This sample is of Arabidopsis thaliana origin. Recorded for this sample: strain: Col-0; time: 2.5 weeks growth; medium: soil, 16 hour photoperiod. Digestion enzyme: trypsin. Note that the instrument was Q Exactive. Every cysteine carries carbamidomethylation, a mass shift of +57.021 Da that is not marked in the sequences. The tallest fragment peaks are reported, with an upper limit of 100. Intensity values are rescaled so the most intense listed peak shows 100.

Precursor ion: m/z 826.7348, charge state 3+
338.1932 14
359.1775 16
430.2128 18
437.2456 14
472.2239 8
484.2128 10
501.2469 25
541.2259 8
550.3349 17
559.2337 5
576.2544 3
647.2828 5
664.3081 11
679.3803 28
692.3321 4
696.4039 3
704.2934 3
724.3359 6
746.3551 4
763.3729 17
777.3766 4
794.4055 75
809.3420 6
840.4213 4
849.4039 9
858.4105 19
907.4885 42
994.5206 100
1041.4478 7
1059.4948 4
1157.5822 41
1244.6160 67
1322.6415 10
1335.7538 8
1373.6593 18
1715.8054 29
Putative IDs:
#1 YVPFNAAPGSTESYSLDEIVYR, 0.99
Modified residues: none; Chemical formula: C113H164N26O37; Monoisotopic mass: 2477.1751 Da; Precursor mass error: +3.0 ppm; Explained intensity: 75%; Bonds covered: 9 of 21; Precursor neutral mass: 2477.183 Da
Peak labels:
- 501.2469: internal PFNAA
- 550.3349: y4
- 559.2337: internal PGSTES
- 679.3803: y5
- 746.3551: b7-NH3
- 763.3729: b7
- 777.3766: y6-NH3
- 794.4055: y6
- 849.4039: y15-H2O²⁺
- 858.4105: y15²⁺
- 907.4885: y7
- 994.5206: y8
- 1157.5822: y9
- 1244.6160: y10
- 1373.6593: y11
- 1715.8054: y15